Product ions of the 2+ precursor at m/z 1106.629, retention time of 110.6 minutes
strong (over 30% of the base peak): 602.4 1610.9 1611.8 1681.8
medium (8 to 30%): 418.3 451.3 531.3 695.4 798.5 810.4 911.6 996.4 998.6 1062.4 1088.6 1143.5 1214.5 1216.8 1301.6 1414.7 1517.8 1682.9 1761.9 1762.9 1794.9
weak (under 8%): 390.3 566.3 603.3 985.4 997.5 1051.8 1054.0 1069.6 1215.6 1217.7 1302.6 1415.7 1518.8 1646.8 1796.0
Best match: (+304.21)-LLAPVLSAFWDEDK(+304.21) - confident, 99%
Modified residues: a TMTpro tag on the N-terminus and a TMTpro tag on K14
Theoretical neutral mass: 2211.2437 Da
Cleavages seen: 12 of 13
Protein's organism: Streptomyces formicae
Neutral mass: 2211.243 Da
Peak annotations: y1 at 451.3 | y2 at 566.3 | y3 at 695.4 | y4 at 810.4 | y5 at 996.4 | y6 at 1143.5 | y7 at 1214.5 | y8 at 1301.6 | y9 at 1414.7 | y11 at 1610.9 | y12 at 1681.8 | y13 at 1794.9 | b1 at 418.3 | b2 at 531.3 | b3 at 602.4 | b5 at 798.5 | b6 at 911.6 | b7 at 998.6 | b8 at 1069.6 | b9 at 1216.8 | b11 at 1517.8 | b12 at 1646.8 | b13 at 1761.9 | b8-18 at 1051.8 | a1 at 390.3 | b3+i at 603.3 | y5+i at 997.5 | y7+i at 1215.6 | b9+i at 1217.7 | y8+i at 1302.6 | y9+i at 1415.7 | b11+i at 1518.8 | y11+i at 1611.8 | y12+i at 1682.9 | b13+i at 1762.9 | y13+i at 1796.0

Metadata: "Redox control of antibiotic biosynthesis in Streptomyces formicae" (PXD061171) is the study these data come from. The sample was obtained from Streptomyces formicae. Conditions of this sample: material: whole-cell biomass; medium: SFM agar; time: 5 days growth. Proteins were digested with trypsin. The instrument was Orbitrap Eclipse, and the fragmentation method was CID. Fragments were measured at unit resolution, so match them within 0.5 m/z.